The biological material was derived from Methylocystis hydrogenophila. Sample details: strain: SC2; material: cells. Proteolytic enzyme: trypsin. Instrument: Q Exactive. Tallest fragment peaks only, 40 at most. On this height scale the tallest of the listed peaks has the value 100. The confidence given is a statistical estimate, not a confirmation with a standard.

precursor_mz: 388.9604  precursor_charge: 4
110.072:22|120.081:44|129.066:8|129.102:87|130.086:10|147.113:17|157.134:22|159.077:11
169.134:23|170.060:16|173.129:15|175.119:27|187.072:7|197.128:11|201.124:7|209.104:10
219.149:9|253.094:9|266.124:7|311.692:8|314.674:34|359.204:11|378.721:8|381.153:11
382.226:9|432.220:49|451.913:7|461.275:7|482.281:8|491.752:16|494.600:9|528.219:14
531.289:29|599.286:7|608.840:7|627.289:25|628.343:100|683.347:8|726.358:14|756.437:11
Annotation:
* 110.072 = H immonium
* 120.081 = F immonium
* 129.066 = b2
* 169.134 = internal PV-CO
* 175.119 = y1
* 197.128 = internal PV
* 209.104 = internal AH
* 253.094 = internal HD
* 266.124 = internal GAH
* 314.674 = y6^2+
* 378.721 = y7^2+
* 381.153 = internal GAHD
* 432.220 = y4
* 451.913 = y12^3+
* 494.600 = y14^3+
* 531.289 = y5
* 608.840 = y11^2+
* 628.343 = y6
* 756.437 = y7
Peptide call: AGAHDFVVKPVGAER (high)
Monoisotopic mass: 1551.8158 Da | Backbone bonds with an ion: 9 of 14 | Precursor neutral mass: 1551.812 Da | Order taken from the database: D5-V8, G12-E14